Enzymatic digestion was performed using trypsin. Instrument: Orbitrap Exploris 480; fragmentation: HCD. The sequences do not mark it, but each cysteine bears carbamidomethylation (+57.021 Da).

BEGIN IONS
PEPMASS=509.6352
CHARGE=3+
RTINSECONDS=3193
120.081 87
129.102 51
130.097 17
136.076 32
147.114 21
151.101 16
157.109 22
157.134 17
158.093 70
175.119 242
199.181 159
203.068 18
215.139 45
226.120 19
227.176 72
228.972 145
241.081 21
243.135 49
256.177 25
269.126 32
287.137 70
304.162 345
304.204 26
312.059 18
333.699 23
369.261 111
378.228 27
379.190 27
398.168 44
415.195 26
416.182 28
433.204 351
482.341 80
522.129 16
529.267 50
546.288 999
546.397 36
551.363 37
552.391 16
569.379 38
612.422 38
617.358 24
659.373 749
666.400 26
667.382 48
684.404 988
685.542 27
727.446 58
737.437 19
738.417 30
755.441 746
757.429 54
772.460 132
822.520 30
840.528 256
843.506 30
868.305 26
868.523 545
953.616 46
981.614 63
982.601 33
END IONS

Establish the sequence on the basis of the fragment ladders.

Precursor neutral mass is 1525.884 Da (m/z 509.6352, charge state 3+).

y ions in order from the C-terminus, measured from water plus a proton (19.018):
y1 175.119: +156.101 = R
y2 304.162: +129.043 = E
y3 433.204: +129.042 = E
y4 546.288: +113.084 = L/I
y5 659.373: +113.085 = L/I
y6 772.460: +113.087 = L/I
Final y -> MH+: 754.43 = residues not identified by this step

The b-ion series, read from the N-terminus, with a start of 1.007 (one proton):
b2 256.177: +255.170 = tentatively R + V, order unknown
b3 369.261: +113.084 = L/I
b4 482.341: +113.080 = L/I
b5 569.379: +87.038 = S
b6 684.404: +115.025 = D
b7 755.441: +71.037 = A
b8 868.523: +113.082 = L/I
b9 981.614: +113.091 = L/I

Putting the steps together: [gap 255.170]LLSDALLLEER. This is not a full sequence. I and L are not distinguished.

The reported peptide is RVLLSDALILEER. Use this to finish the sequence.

255.170 = RV (calculated 255.170)
The peptide's calculated mass is 1525.883 Da.

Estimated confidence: confident, 99%
Ion assignments: 175.119 = y1 | 304.162 = y2 | 433.204 = y3 | 546.288 = y4 | 659.373 = y5 | 772.460 = y6 | 256.177 = b2 | 369.261 = b3 | 482.341 = b4 | 569.379 = b5 | 684.404 = b6 | 755.441 = b7 | 378.228 = b7²⁺ | 868.523 = b8 | 981.614 = b9 | 157.109 = y1-H2O | 158.093 = y1-NH3 | 287.137 = y2-NH3 | 415.195 = y3-H2O | 416.182 = y3-NH3 | 529.267 = y4-NH3 | 120.081 = b2-NH3²⁺ | 551.363 = b5-H2O | 666.400 = b6-H2O | 667.382 = b6-NH3 | 333.699 = b6-H2O²⁺ | 737.437 = b7-H2O | 738.417 = b7-NH3 | 727.446 = a7 | 840.528 = a8 | 953.616 = a9 | 199.181 = int. LL-CO | 203.068 = int. SD | 215.139 = int. LE-CO | 227.176 = int. LL | 243.135 = int. LE